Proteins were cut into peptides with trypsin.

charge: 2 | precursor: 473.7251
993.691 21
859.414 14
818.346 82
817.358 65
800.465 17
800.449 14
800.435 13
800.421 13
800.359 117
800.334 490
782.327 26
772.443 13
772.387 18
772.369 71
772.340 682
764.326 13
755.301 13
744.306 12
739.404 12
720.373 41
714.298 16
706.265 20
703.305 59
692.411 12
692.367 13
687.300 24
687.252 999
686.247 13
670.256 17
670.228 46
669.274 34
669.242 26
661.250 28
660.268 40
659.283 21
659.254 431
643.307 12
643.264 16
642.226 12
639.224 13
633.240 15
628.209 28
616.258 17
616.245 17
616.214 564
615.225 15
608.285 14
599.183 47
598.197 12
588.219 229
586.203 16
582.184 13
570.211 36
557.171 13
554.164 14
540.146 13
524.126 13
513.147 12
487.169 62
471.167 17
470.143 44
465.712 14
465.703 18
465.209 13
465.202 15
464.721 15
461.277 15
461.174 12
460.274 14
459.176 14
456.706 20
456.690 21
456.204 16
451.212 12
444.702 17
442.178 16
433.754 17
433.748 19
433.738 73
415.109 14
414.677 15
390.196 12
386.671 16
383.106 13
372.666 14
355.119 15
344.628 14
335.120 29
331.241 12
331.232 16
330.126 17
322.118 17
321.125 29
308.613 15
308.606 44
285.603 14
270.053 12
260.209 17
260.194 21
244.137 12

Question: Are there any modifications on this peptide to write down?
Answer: The answer is yes: phosphorylation on Y3.

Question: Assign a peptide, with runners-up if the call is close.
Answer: SRY(ph)EALK - 99%

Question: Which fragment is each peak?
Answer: 244.137 is b2 | 260.194 is y2 | 308.613 is b4²⁺ | 331.232 is y3 | 335.120 is b5-H2O²⁺ | 459.176 is a3 | 460.274 is y4 | 464.721 is prec-H2O²⁺ | 465.209 is prec-NH3²⁺ | 465.712 is prec-NH3²⁺ 13C | 470.143 is b3-NH3 | 487.169 is b3 | 588.219 is a4 | 598.197 is b4-H2O | 599.183 is b4-NH3 | 616.214 is b4 | 659.254 is a5 | 669.242 is b5-H2O | 670.228 is b5-NH3 | 687.252 is b5 | 703.305 is y5 | 772.340 is a6 | 782.327 is b6-H2O | 800.334 is b6 | 859.414 is y6